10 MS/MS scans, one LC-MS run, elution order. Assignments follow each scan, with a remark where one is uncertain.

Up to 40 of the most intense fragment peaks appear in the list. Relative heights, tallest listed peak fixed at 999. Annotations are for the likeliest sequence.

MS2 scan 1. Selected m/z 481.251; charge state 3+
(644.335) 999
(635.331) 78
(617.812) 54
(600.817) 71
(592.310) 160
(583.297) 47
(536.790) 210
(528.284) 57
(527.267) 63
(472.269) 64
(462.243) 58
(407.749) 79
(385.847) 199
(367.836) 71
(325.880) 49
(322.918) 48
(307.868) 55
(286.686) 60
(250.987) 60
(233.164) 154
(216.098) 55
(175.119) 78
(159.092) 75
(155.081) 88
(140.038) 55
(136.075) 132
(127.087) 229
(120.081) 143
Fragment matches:
mz,ion
127.087,a2+
155.081,b2+
175.119,y1+
216.098,internal SQ
286.686,y4++
407.749,y6++
462.243,y11+++
472.269,y7++
536.790,y8++
592.310,y9-NH3++
600.817,y9++
635.331,y10-H2O++
644.335,y10++
Call: GPSQEELEIQRR, confident, 99%
Monoisotopic mass: 1440.7321 Da
Species: Homo sapiens
Residues the ladder does not order: L7-E8, I9-R11

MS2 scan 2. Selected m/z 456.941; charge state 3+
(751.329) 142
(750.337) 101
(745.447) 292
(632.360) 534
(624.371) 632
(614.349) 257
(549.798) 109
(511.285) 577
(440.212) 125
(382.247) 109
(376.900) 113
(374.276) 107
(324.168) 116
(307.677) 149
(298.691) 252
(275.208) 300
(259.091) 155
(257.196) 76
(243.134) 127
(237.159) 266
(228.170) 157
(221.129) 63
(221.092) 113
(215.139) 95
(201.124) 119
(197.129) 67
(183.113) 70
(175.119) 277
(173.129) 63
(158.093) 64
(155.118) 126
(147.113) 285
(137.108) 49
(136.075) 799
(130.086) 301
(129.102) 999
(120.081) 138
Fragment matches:
mz,ion
129.102,y1-H2O+
130.086,y1-NH3+
147.113,y1+
183.113,b3-NH3++
215.139,internal EL-CO
228.170,internal VK
237.159,b2-NH3+
243.134,internal EL
257.196,y2-H2O+
259.091,internal EE
275.208,y2+
307.677,y5-H2O++
374.276,y3+
382.247,b3+
511.285,b4+
614.349,y5-H2O+
624.371,b5+
632.360,y5+
745.447,y6+
Call: (+26)-VKQELLEEVKK, fairly confident, 85%
Monoisotopic mass: 1367.8024 Da
Species: Homo sapiens
Residues the ladder does not order: V1-Q3

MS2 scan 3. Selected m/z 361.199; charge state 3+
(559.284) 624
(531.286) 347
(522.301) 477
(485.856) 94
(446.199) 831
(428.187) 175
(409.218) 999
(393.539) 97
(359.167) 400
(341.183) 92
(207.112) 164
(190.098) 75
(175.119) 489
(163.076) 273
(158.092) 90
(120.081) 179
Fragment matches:
mz,ion
120.081,Imm-F
158.092,y1-NH3+
175.119,y1+
359.167,b3+
409.218,y3+
428.187,b4-H2O+
446.199,b4+
522.301,y4+
531.286,a5+
559.284,b5+
Call: RSDSLLSFR with an M+1 precursor, confident, 99%
Monoisotopic mass: 1079.5724 Da
Species: Homo sapiens
Residues the ladder does not order: R1-D3, S7-F8

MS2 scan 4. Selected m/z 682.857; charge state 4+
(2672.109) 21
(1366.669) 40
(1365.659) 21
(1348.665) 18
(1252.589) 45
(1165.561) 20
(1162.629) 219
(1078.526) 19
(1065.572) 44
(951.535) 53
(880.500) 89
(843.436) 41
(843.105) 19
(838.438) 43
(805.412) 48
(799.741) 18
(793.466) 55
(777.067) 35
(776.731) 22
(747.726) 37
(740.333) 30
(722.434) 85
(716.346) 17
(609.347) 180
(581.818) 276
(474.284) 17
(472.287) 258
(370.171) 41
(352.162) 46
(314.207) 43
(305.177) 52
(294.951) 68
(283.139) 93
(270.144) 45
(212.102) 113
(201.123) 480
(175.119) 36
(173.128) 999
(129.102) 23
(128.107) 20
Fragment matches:
mz,ion
173.128,a2+
175.119,y1+
201.123,b2+
212.102,internal PN
283.139,internal PNA
305.177,y5++
314.207,b3+
370.171,internal PNAS
472.287,y4+
581.818,y11++
609.347,y5+
722.434,y6+
747.726,y21+++
776.731,y22+++
777.067,y22+++ isotope
793.466,y7+
838.438,y16++
843.436,y24+++
880.500,y8+
951.535,y9+
1065.572,y10+
1162.629,y11+
Call: TVLSSSLNNHPQ(deam)TSVPNASALHPSLR, leaning, 65%; TVLSSSLNNHPQTSVPNASALHPSLR with an M+1 precursor, doubtful, 10%; TVLSSSLNN(deam)HPQTSVPNASALHPSLR, doubtful, 5%; TVLSSSLN(deam)NHPQTSVPNASALHPSLR, doubtful, 5%
Species: Homo sapiens

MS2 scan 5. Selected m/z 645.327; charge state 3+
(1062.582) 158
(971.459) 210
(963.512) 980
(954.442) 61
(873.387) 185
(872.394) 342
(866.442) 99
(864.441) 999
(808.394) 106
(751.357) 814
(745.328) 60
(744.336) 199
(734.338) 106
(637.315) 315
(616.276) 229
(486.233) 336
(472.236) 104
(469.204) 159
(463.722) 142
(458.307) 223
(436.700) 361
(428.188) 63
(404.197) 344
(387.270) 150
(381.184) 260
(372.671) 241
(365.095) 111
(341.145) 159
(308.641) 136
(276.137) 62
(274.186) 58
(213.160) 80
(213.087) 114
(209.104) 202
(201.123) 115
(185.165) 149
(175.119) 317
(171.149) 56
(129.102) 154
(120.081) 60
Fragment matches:
mz,ion
120.081,Imm-F
129.102,y1-H2O+
185.165,internal LV-CO
201.123,y4-NH3++
213.160,internal LV
428.188,y8-NH3++
436.700,y8++
486.233,y9++
734.338,b7-NH3+
751.357,b7+
864.441,b8+
872.394,y8+
954.442,y9-NH3+
963.512,b9+
971.459,y9+
1062.582,b10+
Call: KSTGFETLVVTSEDGITK with a sodium ion in place of a proton (+21.982 Da) (unlocalised), tentative, 40%

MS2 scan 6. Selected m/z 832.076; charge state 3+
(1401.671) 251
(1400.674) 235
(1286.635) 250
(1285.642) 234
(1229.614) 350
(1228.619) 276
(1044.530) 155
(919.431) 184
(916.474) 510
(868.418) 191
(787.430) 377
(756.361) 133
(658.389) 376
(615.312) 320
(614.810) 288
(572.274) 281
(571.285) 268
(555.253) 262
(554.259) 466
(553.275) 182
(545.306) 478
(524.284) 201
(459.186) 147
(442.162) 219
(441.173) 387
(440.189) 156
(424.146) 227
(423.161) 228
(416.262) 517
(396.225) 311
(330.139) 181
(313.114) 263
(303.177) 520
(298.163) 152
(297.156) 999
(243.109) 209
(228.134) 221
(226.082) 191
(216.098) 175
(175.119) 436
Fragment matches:
mz,ion
175.119,y1+
216.098,internal SQ
226.082,b2-NH3+
228.134,internal QV
243.109,b2+
297.156,internal PAQ
303.177,y2+
313.114,b3-NH3+
330.139,b3+
396.225,internal PAQV
416.262,y3+
440.189,b4-H2O+
441.173,b4-NH3+
524.284,internal PAQVQ
545.306,y4+
553.275,b5-H2O+
554.259,b5-NH3+
571.285,b5+
614.810,y10++
615.312,y10++ isotope
658.389,y5+
756.361,y13-NH3++
787.430,y6+
916.474,y7+
1044.530,y8+
1228.619,y10+
1229.614,y10+ isotope
1285.642,y11+
1286.635,y11+ isotope
1400.674,y12+
1401.671,y12+ isotope
Call: QNSQLPAQVQN(deam)GPSQEELEIQR, leaning, 75%; QNSQLPAQ(deam)VQNGPSQEELEIQR, doubtful, 20%
The peaks do not settle the modification site.
Species: Homo sapiens

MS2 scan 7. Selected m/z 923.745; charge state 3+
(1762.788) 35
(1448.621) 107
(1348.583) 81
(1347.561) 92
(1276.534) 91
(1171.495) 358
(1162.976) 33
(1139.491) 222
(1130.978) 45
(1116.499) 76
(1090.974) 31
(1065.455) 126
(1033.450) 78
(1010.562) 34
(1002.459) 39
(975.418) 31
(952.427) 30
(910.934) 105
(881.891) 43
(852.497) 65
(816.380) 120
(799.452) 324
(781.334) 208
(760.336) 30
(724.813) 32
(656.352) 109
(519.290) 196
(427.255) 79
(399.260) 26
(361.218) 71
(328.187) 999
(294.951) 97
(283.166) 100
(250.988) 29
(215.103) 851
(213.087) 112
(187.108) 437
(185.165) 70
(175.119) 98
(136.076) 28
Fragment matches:
mz,ion
136.076,Imm-Y
175.119,y1+
187.108,a2+
213.087,internal PD
215.103,b2+
328.187,b3+
361.218,y3+
399.260,a4+
427.255,b4+
519.290,y5+
656.352,y6+
724.813,y12++
816.380,y7+
881.891,y15++
975.418,y17-NH3++
1002.459,y8+
1033.450,y18-CH4SO++
1065.455,y18++
1116.499,y9+
1139.491,y20-CH4SO++
1162.976,y20-NH3++
1171.495,y20++
1276.534,y10+
1347.561,y11+
1448.621,y12+
1762.788,y15+
Call: DVLVPDYGM(ox)SNLTAC(cam)NWC(cam)HGTSVR with an M+1 precursor, confident, 99%
Monoisotopic mass: 2767.2153 Da
Species: Homo sapiens
Residues the ladder does not order: D1-V2, P5-D6, Y7-M9, S10-L12, G20-T21, S22-V23

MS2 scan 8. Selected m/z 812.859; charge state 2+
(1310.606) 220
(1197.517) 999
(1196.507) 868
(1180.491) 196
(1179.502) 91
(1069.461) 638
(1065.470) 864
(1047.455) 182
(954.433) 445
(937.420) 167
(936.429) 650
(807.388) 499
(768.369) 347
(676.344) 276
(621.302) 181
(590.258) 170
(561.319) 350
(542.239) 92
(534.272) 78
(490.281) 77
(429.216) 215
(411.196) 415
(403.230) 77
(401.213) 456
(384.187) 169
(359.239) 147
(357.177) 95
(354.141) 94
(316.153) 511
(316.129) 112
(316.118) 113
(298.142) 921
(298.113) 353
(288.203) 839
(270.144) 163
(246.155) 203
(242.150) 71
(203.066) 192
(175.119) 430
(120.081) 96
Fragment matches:
mz,ion
175.119,y1+
246.155,y2+
298.113,b5-H2O+
316.129,b5+
359.239,y3+
401.213,a6+
411.196,b6-H2O+
429.216,b6+
490.281,y4+
542.239,b7-H2O+
561.319,y5+
676.344,y6+
807.388,y7+
936.429,y8+
1047.455,y9-H2O+
1065.470,y9+
1179.502,y10-NH3+
1196.507,y10+
1197.517,y10+ isotope
Call: SGGGGLMEEMN(deam)AMLAR, confident, 99%
Monoisotopic mass: 1623.7055 Da
Species: Homo sapiens
Residues the ladder does not order: S1-G5

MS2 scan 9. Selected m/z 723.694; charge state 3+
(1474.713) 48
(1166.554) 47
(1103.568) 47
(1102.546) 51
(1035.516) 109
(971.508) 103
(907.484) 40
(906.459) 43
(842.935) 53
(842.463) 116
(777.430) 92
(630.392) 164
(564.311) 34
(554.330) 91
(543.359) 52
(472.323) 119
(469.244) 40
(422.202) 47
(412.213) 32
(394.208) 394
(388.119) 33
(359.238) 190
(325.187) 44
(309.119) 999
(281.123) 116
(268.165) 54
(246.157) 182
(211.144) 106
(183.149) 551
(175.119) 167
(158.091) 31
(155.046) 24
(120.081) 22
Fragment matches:
mz,ion
155.046,b2+
158.091,y1-NH3+
175.119,y1+
183.149,internal PL-CO
211.144,internal PL
246.157,y2+
268.165,internal GPL
281.123,a4+
309.119,b4+
325.187,internal PLGG
359.238,y3+
394.208,a5+
422.202,b5+
472.323,y4+
543.359,y5+
630.392,y6+
777.430,y7+
906.459,y8+
971.508,y9-CH4SO+
1035.516,y9+
1166.554,y10+
Call: GN(-nh3)GPLPLGGSGLMEEM(ox)SALLAR, leaning, 70%

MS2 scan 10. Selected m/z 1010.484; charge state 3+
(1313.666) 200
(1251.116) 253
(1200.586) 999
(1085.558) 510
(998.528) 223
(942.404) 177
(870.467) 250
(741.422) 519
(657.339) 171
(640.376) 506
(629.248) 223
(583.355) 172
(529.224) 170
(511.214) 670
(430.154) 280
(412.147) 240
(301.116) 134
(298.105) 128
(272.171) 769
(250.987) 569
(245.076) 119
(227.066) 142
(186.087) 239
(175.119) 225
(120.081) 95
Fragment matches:
mz,ion
120.081,Imm-F
175.119,y1+
186.087,internal AN
227.066,b2-H2O+
245.076,b2+
272.171,y2+
298.105,b3-H2O+
301.116,internal DAN
412.147,b4-H2O+
430.154,b4+
511.214,b5-H2O+
529.224,b5+
583.355,y5+
640.376,y6+
657.339,y12++
741.422,y7+
870.467,y8+
998.528,y9+
1085.558,y10+
1200.586,y11+
1251.116,y23++
1313.666,y12+
Call: EDANVFASAMMHALEVLN(deam)SQETGPTLPR, fairly confident, 90%
Monoisotopic mass: 3028.4270 Da
Species: Homo sapiens
Residues the ladder does not order: E1-D2, A3-N4, F6-V16, P24-L26

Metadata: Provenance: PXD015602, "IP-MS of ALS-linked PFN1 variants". Biological source: Homo sapiens. Enzyme used for proteolysis: trypsin. Recorded with HCD fragmentation (instrument: Q Exactive).